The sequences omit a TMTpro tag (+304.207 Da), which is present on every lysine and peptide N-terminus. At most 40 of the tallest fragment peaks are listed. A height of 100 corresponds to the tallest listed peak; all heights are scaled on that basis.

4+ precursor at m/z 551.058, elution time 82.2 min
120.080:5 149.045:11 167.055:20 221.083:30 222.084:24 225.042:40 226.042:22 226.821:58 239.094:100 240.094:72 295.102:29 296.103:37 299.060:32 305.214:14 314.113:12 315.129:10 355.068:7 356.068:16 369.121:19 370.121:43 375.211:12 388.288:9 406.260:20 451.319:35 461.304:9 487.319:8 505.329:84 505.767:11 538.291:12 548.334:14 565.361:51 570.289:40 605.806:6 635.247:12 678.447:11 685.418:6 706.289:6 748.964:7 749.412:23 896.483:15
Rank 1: TVPM[Oxidation]FNEALAELNK (0.99)
PTMs: oxidation on M4
Calculated monoisotopic mass: 2200.2059 Da
Bond coverage: 7 of 13
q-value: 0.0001
Precursor neutral mass: 2200.203 Da
Order not shown by the fragments: P3-M4, N6-E11
Explained peaks: 120.08 F immonium; 305.21 tag ion; 315.13 int. NEA; 406.26 b1; 451.32 y1; 487.32 b2-H2O; 505.33 b2; 548.33 y2-NH3; 565.36 y2; 635.25 int. PM[Oxidation]FNE; 678.45 y3; 685.42 b4-CH4SO; 706.29 int. PM[Oxidation]FNEA; 749.41 b4; 896.48 b5

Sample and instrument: The enzyme used for digestion was trypsin. Spectra from Orbitrap Fusion Lumos.